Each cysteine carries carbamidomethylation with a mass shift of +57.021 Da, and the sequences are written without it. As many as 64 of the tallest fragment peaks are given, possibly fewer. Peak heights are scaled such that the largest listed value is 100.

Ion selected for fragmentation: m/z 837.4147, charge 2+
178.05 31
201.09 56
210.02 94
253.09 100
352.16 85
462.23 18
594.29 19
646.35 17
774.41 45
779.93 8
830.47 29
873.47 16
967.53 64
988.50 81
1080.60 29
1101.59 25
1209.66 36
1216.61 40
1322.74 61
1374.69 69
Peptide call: EAVGTDIDVQAIEASR
Probability correct: 45%
Alternatives: EAVGTDIDVQALEASR 45%
I/L variants: identical fragment masses.
Neutral mass: 1672.815 Da
Assignments, taking the likeliest candidate: b2 201.09, y4 462.23, y6 646.35, y7 774.41, y8 873.47, y9 988.50, y10 1101.59, y11 1216.61, y13 1374.69

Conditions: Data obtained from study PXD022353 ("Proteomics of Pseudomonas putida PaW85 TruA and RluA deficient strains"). Sample species: Pseudomonas putida KT2440. Sample conditions: strain: PaW85 (KT2440 isogenic); material: whole cells; genotype: wild type; medium: M9 glucose + casamino acids; time: mid-log phase. Proteolytic enzyme: trypsin. The peptides were measured on LTQ Orbitrap XL.